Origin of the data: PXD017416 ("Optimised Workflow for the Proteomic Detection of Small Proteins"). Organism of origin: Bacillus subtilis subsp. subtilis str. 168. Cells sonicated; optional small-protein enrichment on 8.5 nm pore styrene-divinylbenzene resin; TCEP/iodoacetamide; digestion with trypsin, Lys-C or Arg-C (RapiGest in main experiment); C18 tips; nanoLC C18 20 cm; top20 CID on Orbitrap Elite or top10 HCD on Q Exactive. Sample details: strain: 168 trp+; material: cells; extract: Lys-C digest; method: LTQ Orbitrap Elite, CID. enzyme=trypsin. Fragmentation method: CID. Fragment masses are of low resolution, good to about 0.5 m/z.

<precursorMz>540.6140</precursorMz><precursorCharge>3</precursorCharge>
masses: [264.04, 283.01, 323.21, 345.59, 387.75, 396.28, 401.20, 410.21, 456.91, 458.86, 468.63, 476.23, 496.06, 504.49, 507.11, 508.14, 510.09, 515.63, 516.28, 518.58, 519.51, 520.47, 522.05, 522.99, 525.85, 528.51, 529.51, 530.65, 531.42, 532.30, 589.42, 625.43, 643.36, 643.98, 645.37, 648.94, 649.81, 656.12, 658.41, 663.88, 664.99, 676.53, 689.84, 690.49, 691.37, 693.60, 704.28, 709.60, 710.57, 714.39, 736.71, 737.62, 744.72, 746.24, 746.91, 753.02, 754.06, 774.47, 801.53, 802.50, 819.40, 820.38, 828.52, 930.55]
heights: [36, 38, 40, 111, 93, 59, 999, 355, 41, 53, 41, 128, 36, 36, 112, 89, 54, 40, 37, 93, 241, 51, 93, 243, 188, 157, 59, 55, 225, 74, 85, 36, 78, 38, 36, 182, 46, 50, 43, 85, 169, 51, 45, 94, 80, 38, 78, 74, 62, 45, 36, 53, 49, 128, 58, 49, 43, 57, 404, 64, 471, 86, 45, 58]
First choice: (+57.02)-AYRLEEPDLTVEK
Est. probability: 0.70
Alternatives: -
Observed mass: 1618.820 Da
Peaks accounted for: 476.23: y4 | 589.42: y5 | 704.28: y6 | 801.53: y7 | 401.20: y7++ | 930.55: y8 | 664.99: y11++ | 746.24: y12++ | 690.49: b5 | 345.59: b5++ | 819.40: b6 | 410.21: b6++ | 458.86: b7++ | 516.28: b8++ | 663.88: b11-H2O++ | 802.50: y7 iso1 | 820.38: b6 iso1